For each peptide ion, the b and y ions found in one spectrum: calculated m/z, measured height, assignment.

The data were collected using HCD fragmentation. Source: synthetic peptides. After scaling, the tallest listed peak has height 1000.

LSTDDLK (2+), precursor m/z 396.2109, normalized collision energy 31
147.113 190 y_1
201.123 270 b_2
260.197 170 y_2
375.224 60 y_3
417.198 10 b_4
490.251 50 y_4
532.225 40 b_5
591.298 480 y_5
678.330 1000 y_6

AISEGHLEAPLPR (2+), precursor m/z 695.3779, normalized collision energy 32
175.119 100 y_1
185.128 340 b_2
272.172 300 y_2
385.256 30 y_3
401.203 20 b_4
458.225 20 b_5
466.769 450 y_8²⁺
482.309 550 y_4
495.280 340 y_9²⁺
553.346 810 y_5
559.801 180 y_10²⁺
595.283 380 b_6
603.317 1000 y_11²⁺
659.859 170 y_12²⁺
682.388 950 y_6
708.367 200 b_7
795.472 850 y_7
837.410 180 b_8
908.447 120 b_9
932.531 230 y_8
989.553 370 y_9
1005.500 10 b_10
1118.584 170 b_11
1205.627 450 y_11

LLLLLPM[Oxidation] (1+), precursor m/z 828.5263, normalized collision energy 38
166.053 80 y_1
227.175 440 b_2
263.106 1000 y_2
340.259 970 b_3
376.190 100 y_3
453.344 240 b_4
566.428 10 b_5

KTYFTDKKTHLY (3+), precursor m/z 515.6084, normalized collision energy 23
182.081 140 y_1
230.150 20 b_2
295.165 140 y_2
331.187 30 y_5²⁺
395.235 630 y_6²⁺
452.748 20 y_7²⁺
503.272 20 y_8²⁺
506.777 30 b_8²⁺
533.272 50 y_4
540.282 10 b_4
576.806 40 y_9²⁺
625.830 260 b_10²⁺
658.338 270 y_10²⁺
661.367 70 y_5
682.372 260 b_11²⁺
708.862 1000 y_11²⁺
756.356 320 b_6
884.451 30 b_7

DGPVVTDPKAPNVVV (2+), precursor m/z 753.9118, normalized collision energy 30
118.086 30 y_1
173.056 10 b_2
217.155 430 y_2
270.108 460 b_3
369.177 910 b_4
468.245 790 b_5
527.319 210 y_5
539.282 30 b_11²⁺
569.293 170 b_6
596.304 300 b_12²⁺
598.356 100 y_6
645.838 390 b_13²⁺
667.888 20 y_13²⁺
684.320 170 b_7
695.372 60 b_14²⁺
726.451 20 y_7
823.504 1000 y_8
909.468 20 b_9
938.531 80 y_9
980.505 170 b_10
1039.578 340 y_10
1138.647 220 y_11
1191.600 280 b_12
1237.715 20 y_12
1290.669 260 b_13
1389.737 10 b_14

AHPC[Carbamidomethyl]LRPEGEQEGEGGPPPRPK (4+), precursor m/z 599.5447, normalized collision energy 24
209.103 370 b_2
244.166 20 y_2
346.216 160 y_6²⁺
374.727 30 y_7²⁺
403.238 90 y_8²⁺
468.882 20 b_12³⁺
487.889 10 b_13³⁺
496.270 30 y_10²⁺
530.904 20 b_14³⁺
549.911 20 b_15³⁺
574.269 10 b_10²⁺
594.372 100 y_5
638.299 30 b_11²⁺
691.425 70 y_6
697.341 10 y_19³⁺
702.820 60 b_12²⁺
718.004 20 b_20³⁺
729.692 1000 y_20³⁺
731.331 70 b_13²⁺
748.446 20 y_7
795.852 70 b_14²⁺
805.468 40 y_8
824.363 30 b_15²⁺
852.873 180 b_16²⁺

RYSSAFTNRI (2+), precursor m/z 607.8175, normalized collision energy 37
132.102 100 y_1
288.203 90 y_2
320.172 60 b_2
402.246 60 y_3
407.204 110 b_3
494.236 210 b_4
503.294 120 y_4
529.767 150 y_9²⁺
542.270 620 b_9²⁺
565.273 1000 b_5
650.362 190 y_5
712.341 980 b_6
721.399 160 y_6
808.431 260 y_7
813.389 500 b_7
895.463 720 y_8
927.432 660 b_8
1058.526 750 y_9

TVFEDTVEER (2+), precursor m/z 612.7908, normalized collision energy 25
175.119 90 y_1
201.123 550 b_2
304.162 50 y_2
348.192 70 b_3
433.204 80 y_3
477.234 20 b_4
512.733 370 y_8²⁺
532.273 60 y_4
562.267 20 y_9²⁺
592.261 20 b_5
633.320 110 y_5
748.347 320 y_6
877.390 260 y_7
1024.458 1000 y_8

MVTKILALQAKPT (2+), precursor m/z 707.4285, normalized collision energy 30
120.066 20 y_1
217.118 1000 y_2
231.116 140 b_2
332.164 110 b_3
345.213 120 y_3
416.250 50 y_4
460.259 80 b_4
499.807 30 b_9²⁺
535.326 20 b_10²⁺
541.850 50 y_10²⁺
544.309 60 y_5
573.343 210 b_5
592.374 110 y_11²⁺
599.373 20 b_11²⁺
647.899 50 b_12²⁺
657.393 80 y_6
686.427 160 b_6
728.430 120 y_7
757.464 160 b_7
841.514 180 y_8
870.548 150 b_8
954.598 130 y_9
998.607 120 b_9
1069.644 210 b_10
1082.693 40 y_10
1183.741 60 y_11
1197.739 140 b_11

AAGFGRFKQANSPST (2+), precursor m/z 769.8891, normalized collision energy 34
120.066 20 y_1
143.081 200 b_2
200.103 160 b_3
207.098 170 y_2
304.150 1000 y_3
347.171 30 b_4
391.182 190 y_4
482.262 70 b_9²⁺
517.780 60 b_10²⁺
560.294 150 b_6
574.802 70 b_11²⁺
576.262 10 y_6
596.807 10 y_11²⁺
618.318 130 b_12²⁺
666.844 80 b_13²⁺
670.341 10 y_12²⁺
698.852 40 y_13²⁺
704.321 10 y_7
707.362 70 b_7
710.360 60 b_14²⁺
734.371 30 y_14²⁺
832.416 20 y_8
835.457 250 b_8
963.516 160 b_9
979.484 10 y_9
1034.553 120 b_10
1148.596 360 b_11
1192.607 70 y_11
1235.628 300 b_12
1339.675 20 y_12
1396.697 30 y_13

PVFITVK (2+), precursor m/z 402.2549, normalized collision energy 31
147.113 500 y_1
197.128 510 b_2
246.181 310 y_2
344.197 600 b_3
347.229 590 y_3
457.281 70 b_4
460.313 240 y_4
558.329 70 b_5
607.381 1000 y_5
706.450 480 y_6

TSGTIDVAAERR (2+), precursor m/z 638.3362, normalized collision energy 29
175.119 270 y_1
189.087 50 b_2
246.108 40 b_3
331.220 370 y_2
347.156 120 b_4
351.206 1000 y_6²⁺
408.720 70 y_7²⁺
460.240 40 b_5
465.262 60 y_8²⁺
515.786 60 y_9²⁺
531.300 20 y_4
544.296 200 y_10²⁺
575.267 180 b_6
587.812 140 y_11²⁺
602.337 100 y_5
674.336 30 b_7
701.405 330 y_6
816.432 110 y_7
929.516 30 y_8
945.452 50 b_10
1087.585 20 y_10
1101.553 120 b_11

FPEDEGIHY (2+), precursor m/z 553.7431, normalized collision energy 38
182.081 50 y_1
245.128 80 b_2
319.140 1000 y_2
374.171 20 b_3
432.224 30 y_3
480.209 250 y_8²⁺
489.246 110 y_4
618.288 110 y_5
675.262 30 b_6
733.315 230 y_6
788.346 10 b_7
862.358 290 y_7
959.411 100 y_8

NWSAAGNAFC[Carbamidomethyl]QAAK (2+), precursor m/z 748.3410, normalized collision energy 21
147.113 130 y_1
218.150 110 y_2
289.187 80 y_3
301.130 1000 b_2
388.162 160 b_3
417.246 50 y_4
459.199 120 b_4
530.236 250 b_5
577.276 170 y_5
587.257 40 b_6
598.280 90 y_12²⁺
691.320 140 y_13²⁺
701.300 40 b_7
724.345 270 y_6
772.337 100 b_8
795.382 170 y_7
909.425 170 y_8
919.406 30 b_9
966.446 780 y_9
1037.483 550 y_10
1079.436 20 b_10
1108.520 440 y_11
1195.552 930 y_12
1207.495 30 b_11
1278.532 30 b_12
1349.569 50 b_13